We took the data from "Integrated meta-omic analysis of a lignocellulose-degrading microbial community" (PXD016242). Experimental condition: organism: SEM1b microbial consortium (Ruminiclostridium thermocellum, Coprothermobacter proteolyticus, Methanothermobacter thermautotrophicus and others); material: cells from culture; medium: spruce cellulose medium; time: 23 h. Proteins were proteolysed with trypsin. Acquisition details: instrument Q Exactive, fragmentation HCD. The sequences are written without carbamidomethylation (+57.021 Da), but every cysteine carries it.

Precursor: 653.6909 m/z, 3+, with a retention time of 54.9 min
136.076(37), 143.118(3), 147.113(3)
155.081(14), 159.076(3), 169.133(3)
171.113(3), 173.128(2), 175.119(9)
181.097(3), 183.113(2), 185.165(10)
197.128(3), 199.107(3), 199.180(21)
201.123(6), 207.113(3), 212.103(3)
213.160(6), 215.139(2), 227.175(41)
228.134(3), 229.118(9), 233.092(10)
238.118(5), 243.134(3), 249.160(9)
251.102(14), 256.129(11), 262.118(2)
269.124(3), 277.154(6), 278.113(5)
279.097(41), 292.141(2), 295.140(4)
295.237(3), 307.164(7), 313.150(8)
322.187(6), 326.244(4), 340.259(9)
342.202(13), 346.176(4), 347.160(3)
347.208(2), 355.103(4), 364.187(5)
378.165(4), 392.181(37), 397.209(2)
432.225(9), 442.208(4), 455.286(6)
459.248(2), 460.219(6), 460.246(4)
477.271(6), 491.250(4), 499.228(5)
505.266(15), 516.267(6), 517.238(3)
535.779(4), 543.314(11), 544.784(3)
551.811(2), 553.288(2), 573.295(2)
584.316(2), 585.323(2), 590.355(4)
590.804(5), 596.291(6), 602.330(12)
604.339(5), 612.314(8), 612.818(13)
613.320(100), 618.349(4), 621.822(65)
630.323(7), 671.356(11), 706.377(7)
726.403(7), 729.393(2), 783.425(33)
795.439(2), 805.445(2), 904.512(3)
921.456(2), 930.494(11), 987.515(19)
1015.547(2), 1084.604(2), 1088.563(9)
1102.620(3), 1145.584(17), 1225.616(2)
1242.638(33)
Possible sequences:
  YN(+0.98)ILLVPGTGFGLPGHFR (98%)
Chemical formula: C94H139N23O23 | Calculated monoisotopic mass: 1958.0414 Da | Explained intensity: 79% | Backbone bonds with an ion: 16 of 17 | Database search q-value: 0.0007 | From protein: Aminotransferase (Cthe_0580, A3DCY7) | Residues: 352-369 | Neutral mass: 1958.051 Da | Order taken from the database: Y1-N2
Ions assigned:
136.076 → Imm-Y
143.118 → int(GL-28)
155.081 → int(PG)
159.076 → int(GT)
169.133 → int(VP-28)
171.113 → int(GL)
175.119 → y(1)
185.165 → int(LV-28)
197.128 → int(VP)
199.180 → int(IL-28)
201.123 → int(N(+0.98)I-28)
213.160 → int(LV)
227.175 → int(IL)
229.118 → int(N(+0.98)I)
238.118 → int(PGT-18)
251.102 → a(2)
256.129 → int(PGT)
262.118 → int(GFG)
279.097 → b(2)
292.141 → int(PGH)
307.164 → y(5)^2
313.150 → int(PGTG)
322.187 → y(2)
326.244 → int(LLV)
340.259 → int(ILL)
342.202 → int(N(+0.98)IL)
364.187 → a(3)
392.181 → b(3)
455.286 → int(N(+0.98)ILL)
459.248 → y(3)
460.219 → int(PGTGF)
477.271 → a(4)
505.266 → b(4)
516.267 → y(4)
517.238 → int(PGTGFG)
535.779 → y(10)-18^2
544.784 → y(10)^2
573.295 → y(11)^2
590.355 → a(5)
596.291 → y(5)-17
612.818 → y(12)-18^2
613.320 → y(5)
618.349 → b(5)
621.822 → y(12)^2
671.356 → y(13)^2
726.403 → y(6)
783.425 → y(7)
930.494 → y(8)
987.515 → y(9)
1088.563 → y(10)
1145.584 → y(11)
1225.616 → y(12)-17
1242.638 → y(12)